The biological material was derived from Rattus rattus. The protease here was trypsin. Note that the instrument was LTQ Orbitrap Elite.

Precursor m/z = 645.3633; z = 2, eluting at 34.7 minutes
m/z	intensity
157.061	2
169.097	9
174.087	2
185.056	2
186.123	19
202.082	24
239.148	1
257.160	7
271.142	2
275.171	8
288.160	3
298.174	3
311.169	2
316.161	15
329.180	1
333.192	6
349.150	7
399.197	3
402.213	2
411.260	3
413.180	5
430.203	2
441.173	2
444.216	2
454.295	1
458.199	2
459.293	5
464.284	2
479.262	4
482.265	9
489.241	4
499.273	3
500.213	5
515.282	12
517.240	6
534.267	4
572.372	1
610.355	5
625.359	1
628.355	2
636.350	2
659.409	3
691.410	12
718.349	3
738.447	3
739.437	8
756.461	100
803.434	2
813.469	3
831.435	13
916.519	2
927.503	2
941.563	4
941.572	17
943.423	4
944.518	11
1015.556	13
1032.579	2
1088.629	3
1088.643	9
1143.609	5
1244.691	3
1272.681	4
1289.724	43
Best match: SNFK[+57.0215]PSLLAQK 0.90
Modified residues: carbamidomethylation on K4; Elemental formula: C58H96N16O17; Calculated mass: 1288.7139 Da; Explained intensity: 71%; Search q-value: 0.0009; Order not shown by the fragments: S1-N2
Peaks accounted for:
756.461 → y7
1289.724 → parent
202.082 → b2
941.572 → y8
316.161 → b5++
1015.556 → b9
831.435 → b7
944.518 → b8
1088.643 → y9
275.171 → y2
739.437 → y7-NH3
349.150 → b3
257.160 → y2-H2O
517.240 → b4-NH3
333.192 → internal FK[+57.0215]
610.355 → internal PSLLAQ
459.293 → y4
1143.609 → b10
534.267 → b4
659.409 → y6
411.260 → internal PSLL
298.174 → internal PSL
499.273 → b9-H2O++
718.349 → b6
738.447 → y7-H2O
174.087 → a2
185.056 → b2-NH3
803.434 → a7
916.519 → a8
329.180 → y3-NH3
572.372 → y5